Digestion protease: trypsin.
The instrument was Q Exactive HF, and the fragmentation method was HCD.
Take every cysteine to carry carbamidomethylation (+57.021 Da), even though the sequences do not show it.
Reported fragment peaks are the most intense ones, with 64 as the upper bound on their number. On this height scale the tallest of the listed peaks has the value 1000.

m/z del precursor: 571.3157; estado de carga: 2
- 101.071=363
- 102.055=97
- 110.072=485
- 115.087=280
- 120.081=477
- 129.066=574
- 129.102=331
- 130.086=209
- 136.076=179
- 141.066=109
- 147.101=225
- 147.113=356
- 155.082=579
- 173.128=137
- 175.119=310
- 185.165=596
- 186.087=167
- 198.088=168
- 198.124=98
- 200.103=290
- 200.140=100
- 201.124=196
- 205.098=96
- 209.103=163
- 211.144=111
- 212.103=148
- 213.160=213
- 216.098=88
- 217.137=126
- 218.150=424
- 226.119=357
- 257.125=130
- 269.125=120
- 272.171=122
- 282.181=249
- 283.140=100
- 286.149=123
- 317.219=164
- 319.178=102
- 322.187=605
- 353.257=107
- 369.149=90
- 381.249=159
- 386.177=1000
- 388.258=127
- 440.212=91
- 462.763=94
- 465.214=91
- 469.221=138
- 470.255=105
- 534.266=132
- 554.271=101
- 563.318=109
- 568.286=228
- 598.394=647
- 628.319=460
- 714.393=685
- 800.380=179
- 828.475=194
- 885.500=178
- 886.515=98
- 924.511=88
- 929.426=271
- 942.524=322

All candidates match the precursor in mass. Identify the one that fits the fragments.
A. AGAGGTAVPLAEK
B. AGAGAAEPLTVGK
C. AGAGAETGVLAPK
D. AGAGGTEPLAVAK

Answer: D
b and y ions with a match: 7 for A, 6 for B, 6 for C and 11 for D.

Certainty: secure
Ion assignments: 147.11: y1; 218.15: y2; 317.22: y3; 388.26: y4; 598.39: y6; 828.48: y8; 885.50: y9; 942.52: y10; 129.07: b2; 200.10: b3; 257.13: b4; 129.10: y1-H2O; 130.09: y1-NH3; 200.14: y2-H2O; 201.12: y2-NH3; 924.51: y10-H2O; 462.76: y10-H2O++; 101.07: a2; 186.09: internal GAG; 198.09: internal GGT-H2O; 216.10: internal GGT; 282.18: internal PLA; 381.25: internal PLAV; 102.06: imm(E)